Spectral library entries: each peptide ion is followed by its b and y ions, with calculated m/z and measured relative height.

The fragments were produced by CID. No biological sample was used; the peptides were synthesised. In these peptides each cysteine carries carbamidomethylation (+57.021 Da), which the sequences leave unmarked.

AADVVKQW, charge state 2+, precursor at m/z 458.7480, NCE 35
moz 143.0815, intensity 12.0, ion b2+
moz 205.0972, intensity 32.0, ion y1+
moz 258.1085, intensity 34.0, ion b3+
moz 330.1974, intensity 5.0, ion y5++
moz 333.1557, intensity 11.0, ion y2+
moz 356.7030, intensity 2.0, ion b7++
moz 357.1768, intensity 70.0, ion b4+
moz 387.7109, intensity 11.0, ion y6++
moz 423.2294, intensity 16.0, ion y7++
moz 560.3191, intensity 100.0, ion y4+
moz 584.3402, intensity 8.0, ion b6+
moz 659.3875, intensity 19.0, ion y5+
moz 712.3988, intensity 55.0, ion b7+
moz 774.4145, intensity 56.0, ion y6+

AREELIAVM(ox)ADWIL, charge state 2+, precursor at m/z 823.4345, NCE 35
moz 245.1860, intensity 1.0, ion y2+
moz 357.1881, intensity 1.0, ion b3+
moz 431.2653, intensity 3.0, ion y3+
moz 486.2307, intensity 8.0, ion b4+
moz 515.2735, intensity 6.0, ion b9++
moz 546.2922, intensity 3.0, ion y4+
moz 550.7921, intensity 3.0, ion b10++
moz 599.3148, intensity 9.0, ion b5+
moz 608.3055, intensity 5.0, ion b11++
moz 617.3293, intensity 4.0, ion y5+
moz 701.3452, intensity 62.0, ion b12++
moz 712.3988, intensity 35.0, ion b6+
moz 757.8872, intensity 100.0, ion b13++
moz 764.3647, intensity 23.0, ion y6+
moz 783.4359, intensity 19.0, ion b7+
moz 787.9160, intensity 10.0, ion y13++
moz 863.4332, intensity 8.0, ion y7+
moz 882.5043, intensity 38.0, ion b8+
moz 934.4703, intensity 14.0, ion y8+
moz 1029.5398, intensity 15.0, ion b9+
moz 1047.5543, intensity 5.0, ion y9+
moz 1100.5769, intensity 6.0, ion b10+
moz 1160.6384, intensity 3.0, ion y10+
moz 1215.6038, intensity 12.0, ion b11+
moz 1289.6810, intensity 3.0, ion y11+
moz 1401.6831, intensity 18.0, ion b12+
moz 1418.7236, intensity 2.0, ion y12+

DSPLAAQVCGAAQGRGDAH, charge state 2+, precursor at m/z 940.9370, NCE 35
moz 399.1623, intensity 3.1, ion y4+
moz 413.2031, intensity 6.2, ion b4+
moz 441.7125, intensity 3.1, ion y9++
moz 470.2232, intensity 4.6, ion y10++
moz 484.2402, intensity 9.2, ion b5+
moz 550.2385, intensity 3.1, ion y11++
moz 555.2634, intensity 10.8, ion y5+
moz 599.7727, intensity 7.7, ion y12++
moz 612.2849, intensity 18.5, ion y6+
moz 663.8020, intensity 4.6, ion y13++
moz 683.3359, intensity 6.2, ion b7+
moz 699.3206, intensity 18.5, ion y14++
moz 734.8391, intensity 21.5, ion y15++
moz 740.3434, intensity 13.8, ion y7+
moz 741.8596, intensity 4.6, ion b15++
moz 770.3702, intensity 3.1, ion b16++
moz 782.4043, intensity 21.5, ion b8+
moz 791.3812, intensity 4.6, ion y16++
moz 811.3806, intensity 29.2, ion y8+
moz 827.8837, intensity 1.5, ion b17++
moz 839.9075, intensity 78.5, ion y17++
moz 863.4023, intensity 10.8, ion b18++
moz 882.4177, intensity 21.5, ion y9+
moz 883.4236, intensity 100.0, ion y18++
moz 999.4564, intensity 4.6, ion b10+
moz 1070.4935, intensity 12.3, ion b11+
moz 1099.4697, intensity 52.3, ion y11+
moz 1141.5306, intensity 6.2, ion b12+
moz 1198.5382, intensity 35.4, ion y12+
moz 1269.5892, intensity 4.6, ion b13+
moz 1326.6107, intensity 27.7, ion b14+
moz 1397.6339, intensity 26.1, ion y14+
moz 1468.6710, intensity 9.2, ion y15+
moz 1482.7118, intensity 4.6, ion b15+
moz 1539.7333, intensity 4.6, ion b16+
moz 1654.7603, intensity 29.2, ion b17+
moz 1725.7974, intensity 20.0, ion b18+

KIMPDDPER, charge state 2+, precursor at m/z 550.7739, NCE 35
moz 175.1190, intensity 4.0, ion y1+
moz 242.1863, intensity 4.0, ion b2+
moz 293.1569, intensity 19.0, ion b5++
moz 316.1377, intensity 3.0, ion y5++
moz 364.6641, intensity 5.0, ion y6++
moz 373.2268, intensity 15.0, ion b3+
moz 401.2143, intensity 100.0, ion y3+
moz 430.1844, intensity 10.0, ion y7++
moz 470.2795, intensity 2.0, ion b4+
moz 486.7264, intensity 3.0, ion y8++
moz 516.2413, intensity 18.0, ion y4+
moz 585.3065, intensity 14.0, ion b5+
moz 631.2682, intensity 2.0, ion y5+
moz 700.3334, intensity 77.0, ion b6+
moz 728.3210, intensity 72.0, ion y6+
moz 859.3615, intensity 57.0, ion y7+
moz 926.4288, intensity 5.0, ion b8+
moz 972.4455, intensity 32.0, ion y8+

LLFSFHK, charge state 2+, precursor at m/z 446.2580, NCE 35
moz 147.1128, intensity 6.2, ion y1+
moz 227.1754, intensity 23.4, ion b2+
moz 259.6397, intensity 6.2, ion y4++
moz 284.1717, intensity 3.1, ion y2+
moz 333.1739, intensity 14.1, ion y5++
moz 373.2052, intensity 3.1, ion b6++
moz 374.2438, intensity 3.1, ion b3+
moz 389.7159, intensity 25.0, ion y6++
moz 431.2401, intensity 7.8, ion y3+
moz 518.2722, intensity 12.5, ion y4+
moz 608.3442, intensity 1.6, ion b5+
moz 665.3406, intensity 100.0, ion y5+
moz 745.4032, intensity 10.9, ion b6+
moz 778.4246, intensity 9.4, ion y6+

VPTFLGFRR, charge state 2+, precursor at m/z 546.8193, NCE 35
moz 175.1190, intensity 19.0, ion y1+
moz 197.1284, intensity 4.0, ion b2+
moz 298.1761, intensity 3.0, ion b3+
moz 324.7007, intensity 1.0, ion y5++
moz 331.2201, intensity 1.0, ion y2+
moz 398.2348, intensity 10.0, ion y6++
moz 445.2445, intensity 5.0, ion b4+
moz 448.7587, intensity 19.0, ion y7++
moz 459.7634, intensity 10.0, ion b8++
moz 478.2885, intensity 3.0, ion y3+
moz 497.2851, intensity 100.0, ion y8++
moz 535.3099, intensity 20.0, ion y4+
moz 558.3286, intensity 3.0, ion b5+
moz 615.3501, intensity 2.0, ion b6+
moz 648.3940, intensity 11.0, ion y5+
moz 762.4185, intensity 1.0, ion b7+
moz 795.4624, intensity 8.0, ion y6+
moz 896.5101, intensity 9.0, ion y7+
moz 918.5196, intensity 37.0, ion b8+
moz 993.5629, intensity 2.0, ion y8+

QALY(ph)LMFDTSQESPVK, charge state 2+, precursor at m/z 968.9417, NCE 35
moz 313.1870, intensity 2.0, ion b3+
moz 343.2340, intensity 14.0, ion y3+
moz 430.2660, intensity 34.0, ion y4+
moz 438.2271, intensity 2.0, ion y8++
moz 495.7405, intensity 3.0, ion y9++
moz 556.2167, intensity 6.0, ion b4+
moz 559.3086, intensity 13.0, ion y5+
moz 569.2748, intensity 4.0, ion y10++
moz 634.7950, intensity 3.0, ion y11++
moz 669.3008, intensity 13.0, ion b5+
moz 687.3672, intensity 21.0, ion y6+
moz 691.3370, intensity 3.0, ion y12++
moz 774.3992, intensity 30.0, ion y7+
moz 800.3412, intensity 24.0, ion b6+
moz 812.8519, intensity 11.0, ion y13++
moz 869.3939, intensity 16.0, ion y14++
moz 875.4469, intensity 45.0, ion y8+
moz 904.9125, intensity 8.0, ion y15++
moz 947.4097, intensity 25.0, ion b7+
moz 990.4738, intensity 76.0, ion y9+
moz 1062.4366, intensity 12.0, ion b8+
moz 1137.5422, intensity 100.0, ion y10+
moz 1163.4843, intensity 11.0, ion b9+
moz 1250.5164, intensity 8.0, ion b10+
moz 1268.5828, intensity 53.0, ion y11+
moz 1378.5748, intensity 9.0, ion b11+
moz 1381.6667, intensity 34.0, ion y12+
moz 1507.6174, intensity 15.0, ion b12+
moz 1594.6495, intensity 9.0, ion b13+
moz 1624.6964, intensity 10.0, ion y13+
moz 1737.7805, intensity 4.0, ion y14+
moz 1790.7706, intensity 5.0, ion b15+
moz 1808.8176, intensity 2.0, ion y15+